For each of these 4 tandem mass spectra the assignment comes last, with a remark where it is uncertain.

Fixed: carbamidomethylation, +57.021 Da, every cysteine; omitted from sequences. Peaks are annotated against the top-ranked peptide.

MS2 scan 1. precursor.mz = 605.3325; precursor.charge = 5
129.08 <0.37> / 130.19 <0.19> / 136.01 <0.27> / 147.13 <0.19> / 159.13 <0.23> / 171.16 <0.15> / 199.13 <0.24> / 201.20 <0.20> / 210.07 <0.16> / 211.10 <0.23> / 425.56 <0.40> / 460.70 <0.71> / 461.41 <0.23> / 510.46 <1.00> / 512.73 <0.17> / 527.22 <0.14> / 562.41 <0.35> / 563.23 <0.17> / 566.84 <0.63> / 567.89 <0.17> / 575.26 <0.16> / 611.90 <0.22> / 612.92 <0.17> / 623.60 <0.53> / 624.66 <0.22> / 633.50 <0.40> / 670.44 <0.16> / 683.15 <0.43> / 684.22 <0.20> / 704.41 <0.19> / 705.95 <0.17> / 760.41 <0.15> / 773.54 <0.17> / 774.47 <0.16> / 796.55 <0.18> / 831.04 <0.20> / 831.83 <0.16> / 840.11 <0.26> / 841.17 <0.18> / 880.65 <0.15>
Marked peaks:
425.56: y8^2
460.70: y9^2
510.46: y10^2
566.84: y11^2
623.60: y12^2
773.54: y16^2
562.41: b11^2
633.50: b13^2
683.15: b14^2
796.55: b17^2
840.11: b18^2
831.04: b18-H2O^2
880.65: b19-H2O^2
136.01: immonium Y
Leading candidate: AAPPSGRYSHVAAVLGGSVLLVAGGYSGRPR
Conf.: very likely, 90%
Elemental formula: C134H216N42O38
Error: +0.0 ppm
Intensity explained: 53%
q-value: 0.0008
Observed mass: 3021.626 Da

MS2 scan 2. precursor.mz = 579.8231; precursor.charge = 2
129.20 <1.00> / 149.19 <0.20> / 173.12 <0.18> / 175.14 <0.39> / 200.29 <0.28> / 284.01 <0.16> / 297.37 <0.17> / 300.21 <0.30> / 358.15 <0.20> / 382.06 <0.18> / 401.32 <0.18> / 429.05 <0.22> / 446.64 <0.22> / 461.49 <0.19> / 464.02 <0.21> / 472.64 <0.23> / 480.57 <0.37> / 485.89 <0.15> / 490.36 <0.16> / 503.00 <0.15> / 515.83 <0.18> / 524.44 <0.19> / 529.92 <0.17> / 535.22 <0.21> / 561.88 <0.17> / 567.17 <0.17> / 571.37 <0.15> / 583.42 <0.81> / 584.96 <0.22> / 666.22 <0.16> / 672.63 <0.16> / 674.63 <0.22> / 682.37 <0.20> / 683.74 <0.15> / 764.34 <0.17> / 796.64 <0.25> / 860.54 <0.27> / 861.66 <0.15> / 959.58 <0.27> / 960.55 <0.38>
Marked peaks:
175.14: y1
583.42: y5
682.37: y6
796.64: y7
959.58: y8
480.57: y8^2
200.29: b2
Leading candidate: AKYNVHATVR
Conf.: near certain, 98%
Elemental formula: C51H83N17O14
Error: +1.0 ppm
Intensity explained: 26%
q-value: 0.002
Observed mass: 1157.632 Da

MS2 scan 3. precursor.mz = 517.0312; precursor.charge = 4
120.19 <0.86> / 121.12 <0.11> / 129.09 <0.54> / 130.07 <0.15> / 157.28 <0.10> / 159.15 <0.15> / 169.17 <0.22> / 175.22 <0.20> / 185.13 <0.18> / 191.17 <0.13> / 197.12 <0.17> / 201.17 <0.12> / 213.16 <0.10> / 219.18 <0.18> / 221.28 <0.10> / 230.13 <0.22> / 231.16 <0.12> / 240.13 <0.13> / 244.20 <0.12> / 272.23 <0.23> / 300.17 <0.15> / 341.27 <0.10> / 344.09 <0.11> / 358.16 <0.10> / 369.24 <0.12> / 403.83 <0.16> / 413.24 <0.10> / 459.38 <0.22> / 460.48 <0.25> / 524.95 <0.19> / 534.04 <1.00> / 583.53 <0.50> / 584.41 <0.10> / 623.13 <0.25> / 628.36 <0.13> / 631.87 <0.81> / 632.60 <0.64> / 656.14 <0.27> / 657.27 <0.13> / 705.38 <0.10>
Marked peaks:
175.22: y1
459.38: y3
403.83: y6^2
460.48: y7^2
534.04: y8^2
583.53: y9^2
631.87: y10^2
300.17: b2
413.24: b3
272.23: a2
705.38: y5 or y11^2
120.19: immonium F
159.15: immonium W
Leading candidate: WLLNEFPVFITMDKRR
Conf.: near certain, 99%
Elemental formula: C97H149N25O23S
Error: -1.1 ppm
Intensity explained: 49%
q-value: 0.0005
Observed mass: 2064.096 Da

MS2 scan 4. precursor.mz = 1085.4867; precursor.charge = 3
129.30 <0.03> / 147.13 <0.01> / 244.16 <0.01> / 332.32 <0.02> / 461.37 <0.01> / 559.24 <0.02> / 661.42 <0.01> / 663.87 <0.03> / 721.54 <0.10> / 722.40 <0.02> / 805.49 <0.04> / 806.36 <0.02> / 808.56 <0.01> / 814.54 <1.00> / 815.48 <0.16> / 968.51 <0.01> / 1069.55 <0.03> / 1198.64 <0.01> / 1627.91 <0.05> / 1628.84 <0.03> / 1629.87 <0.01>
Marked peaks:
461.37: y4
661.42: b6
968.51: b8
721.54: b12^2
Leading candidate: QAATECM[Oxidation]CNM[Oxidation]VLHKEVQERFLADGNDR
Conf.: toss-up, 60%
Runners-up: something else [toss-up, 40%]
Observed mass: 3253.438 Da

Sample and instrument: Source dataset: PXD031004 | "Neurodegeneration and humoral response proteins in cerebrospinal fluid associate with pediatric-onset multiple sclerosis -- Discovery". Sampled organism(s): Homo sapiens. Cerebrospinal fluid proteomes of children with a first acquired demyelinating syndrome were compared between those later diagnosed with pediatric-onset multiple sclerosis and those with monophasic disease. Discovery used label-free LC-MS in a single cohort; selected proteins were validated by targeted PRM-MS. Enzyme: trypsin. Spectra were acquired on Orbitrap Fusion. Fragment m/z values are accurate only to about 0.5.